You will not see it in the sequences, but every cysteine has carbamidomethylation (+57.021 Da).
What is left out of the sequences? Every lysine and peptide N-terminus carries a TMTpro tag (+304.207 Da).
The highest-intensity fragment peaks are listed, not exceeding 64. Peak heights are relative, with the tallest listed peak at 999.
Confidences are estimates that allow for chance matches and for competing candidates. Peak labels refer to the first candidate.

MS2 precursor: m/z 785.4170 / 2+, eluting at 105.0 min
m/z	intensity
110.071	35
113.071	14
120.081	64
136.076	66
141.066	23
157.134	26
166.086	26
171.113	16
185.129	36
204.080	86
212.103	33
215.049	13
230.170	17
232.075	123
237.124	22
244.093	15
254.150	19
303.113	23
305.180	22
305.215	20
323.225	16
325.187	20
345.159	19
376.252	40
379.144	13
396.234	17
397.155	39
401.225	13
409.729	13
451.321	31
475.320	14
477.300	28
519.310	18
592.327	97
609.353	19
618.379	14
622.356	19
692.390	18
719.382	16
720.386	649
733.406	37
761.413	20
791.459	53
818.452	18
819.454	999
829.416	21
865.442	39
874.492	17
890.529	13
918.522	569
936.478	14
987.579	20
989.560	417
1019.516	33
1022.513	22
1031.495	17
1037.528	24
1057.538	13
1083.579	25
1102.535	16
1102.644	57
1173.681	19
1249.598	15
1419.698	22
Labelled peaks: {"120.08": "Imm-F", "157.13": "AL-CO internal", "166.09": "y(1)", "171.11": "VA internal", "185.13": "AL internal", "204.08": "AC-CO internal", "232.08": "AC internal", "237.12": "y(2)", "244.09": "DQ internal", "303.11": "ACA internal", "305.22": "tag ion", "345.16": "LAC internal", "376.25": "b(1)", "379.14": "y(3)-H2O", "397.16": "y(3)", "477.30": "b(2)", "592.33": "b(3)", "692.39": "a(4)", "720.39": "b(4)", "791.46": "a(5)", "819.45": "b(5)", "890.53": "a(6)", "918.52": "b(6)", "989.56": "b(7)", "1102.64": "b(8)", "1173.68": "b(9)"}
Matches:
  ATDQVVALACAF | 99%
Mods: only the fixed ones
Formula: C63[13C]7H113N15[15N]2O21S
Monoisotopic mass: 1568.8193 Da
Precursor mass error: +0.1 ppm
Matched intensity: 81%
Bonds covered: 11 of 11
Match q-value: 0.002
Protein's organism: Rattus norvegicus
Residues the ladder does not order: none

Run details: Sample source (organism): Rattus norvegicus. Conditions of this sample: material: hippocampus; time: young adult (8 weeks old at start); tmt mix: ethanol gavage and water gavage rats; fraction: 2. Proteins were digested with trypsin. The instrument was Q Exactive HF.